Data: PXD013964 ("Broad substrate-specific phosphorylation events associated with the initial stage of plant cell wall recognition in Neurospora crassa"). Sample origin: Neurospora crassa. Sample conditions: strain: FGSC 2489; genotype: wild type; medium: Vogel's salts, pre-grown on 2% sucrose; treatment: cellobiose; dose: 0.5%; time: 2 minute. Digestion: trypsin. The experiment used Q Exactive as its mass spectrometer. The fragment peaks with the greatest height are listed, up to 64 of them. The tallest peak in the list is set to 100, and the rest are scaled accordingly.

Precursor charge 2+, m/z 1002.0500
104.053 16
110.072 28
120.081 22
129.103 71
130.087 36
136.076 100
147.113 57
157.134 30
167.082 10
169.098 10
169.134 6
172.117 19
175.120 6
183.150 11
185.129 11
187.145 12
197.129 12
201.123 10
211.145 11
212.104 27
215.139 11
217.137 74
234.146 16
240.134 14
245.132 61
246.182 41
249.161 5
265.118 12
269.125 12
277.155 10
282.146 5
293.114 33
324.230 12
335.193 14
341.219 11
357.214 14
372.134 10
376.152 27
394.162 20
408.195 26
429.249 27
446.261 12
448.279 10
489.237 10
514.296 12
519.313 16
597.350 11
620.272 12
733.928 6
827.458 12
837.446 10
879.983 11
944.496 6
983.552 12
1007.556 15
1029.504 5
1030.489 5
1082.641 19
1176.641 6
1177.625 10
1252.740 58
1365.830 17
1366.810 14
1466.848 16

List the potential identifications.
MLYETIGIVRPGNIAEVK
Posterior probability: 0.99

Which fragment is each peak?
136.08 -> imm(Y) | 217.14 -> a2 | 129.10 -> y1-H2O | 245.13 -> b2 | 1252.74 -> y12 | 147.11 -> y1 | 246.18 -> y2 | 130.09 -> y1-NH3 | 293.11 -> internal-YE | 157.13 -> internal-IA-CO | 376.15 -> internal-YET-H2O | 408.20 -> b3 | 394.16 -> internal-YET | 1082.64 -> y10 | 1365.83 -> y13 | 104.05 -> imm(M) | 1466.85 -> y14 | 357.21 -> y3-H2O | 269.13 -> internal-PGN | 265.12 -> internal-YE-CO | 187.15 -> internal-TI-CO | 827.46 -> y8 | 983.55 -> y9 | 197.13 -> internal-TI-H2O | 620.27 -> b5-H2O | 446.26 -> y4 | 185.13 -> internal-IA | 879.98 -> y16^2 | 215.14 -> internal-TI | 277.16 -> internal-LY | 1176.64 -> b10 | 733.93 -> y14^2 | 249.16 -> internal-LY-CO

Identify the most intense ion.
Assignment for m/z 136.076: imm(Y), i.e. the immonium ion of tyrosine.